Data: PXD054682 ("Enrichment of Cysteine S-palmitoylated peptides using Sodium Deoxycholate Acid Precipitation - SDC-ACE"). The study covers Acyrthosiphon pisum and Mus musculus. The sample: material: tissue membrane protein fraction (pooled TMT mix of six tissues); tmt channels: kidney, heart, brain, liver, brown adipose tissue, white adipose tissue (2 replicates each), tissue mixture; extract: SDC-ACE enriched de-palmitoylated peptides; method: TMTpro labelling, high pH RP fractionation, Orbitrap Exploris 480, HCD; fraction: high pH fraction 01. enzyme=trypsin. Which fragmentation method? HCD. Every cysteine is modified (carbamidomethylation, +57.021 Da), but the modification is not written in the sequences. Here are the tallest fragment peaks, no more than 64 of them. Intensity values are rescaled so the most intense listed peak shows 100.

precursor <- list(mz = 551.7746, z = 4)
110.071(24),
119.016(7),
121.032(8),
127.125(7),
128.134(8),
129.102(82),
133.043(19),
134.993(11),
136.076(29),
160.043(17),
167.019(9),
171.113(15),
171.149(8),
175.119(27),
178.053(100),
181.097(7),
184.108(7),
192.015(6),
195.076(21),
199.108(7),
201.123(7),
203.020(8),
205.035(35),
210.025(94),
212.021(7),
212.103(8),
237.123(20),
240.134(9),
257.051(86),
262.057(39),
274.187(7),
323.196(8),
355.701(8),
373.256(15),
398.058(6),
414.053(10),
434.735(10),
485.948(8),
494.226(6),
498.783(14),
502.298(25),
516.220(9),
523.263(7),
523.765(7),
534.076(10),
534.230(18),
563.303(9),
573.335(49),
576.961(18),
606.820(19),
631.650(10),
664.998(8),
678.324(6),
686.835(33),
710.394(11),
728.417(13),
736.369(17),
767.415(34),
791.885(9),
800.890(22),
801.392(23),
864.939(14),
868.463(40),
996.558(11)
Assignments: 175.119 -> y1 +R, 274.187 -> y2 +V, 373.256 -> y3 +V, 502.298 -> y4 +E, 573.335 -> y5 +A, 710.394 -> y6 +H, 355.701 -> y6²⁺, 767.415 -> y7 +G, 868.463 -> y8 +T, 434.735 -> y8²⁺, 996.558 -> y9 +K, 498.783 -> y9²⁺, 563.303 -> y10²⁺ +E, 606.820 -> y11²⁺ +S, 686.835 -> y12²⁺ +C, 736.369 -> y13²⁺ +V, 800.890 -> y14²⁺ +E, 864.939 -> y15²⁺ +K, 576.961 -> y15³⁺, 664.998 -> y17³⁺ +TY, 523.263 -> y18⁴⁺ +P, 212.103 -> b2 +NP, 678.324 -> y12-NH3²⁺, 791.885 -> y14-H2O²⁺, 195.076 -> b2-NH3, 184.108 -> a2, 110.071 -> imm(H), 133.043 -> imm(C(cam)), 136.076 -> imm(Y), 801.392 -> y14²⁺ iso1
Suggested sequence: NPTYKEVCSEKTGHAEVVR - high
Modifications: only the fixed ones
Chemical formula: C93H150N28O32S
Monoisotopic mass: 2203.0692 Da
Precursor mass error: +0.1 ppm
Explained intensity: 44%
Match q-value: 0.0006
Taxon: Mus musculus
Precursor neutral mass: 2203.069 Da
Residues the ladder does not order: T3-Y4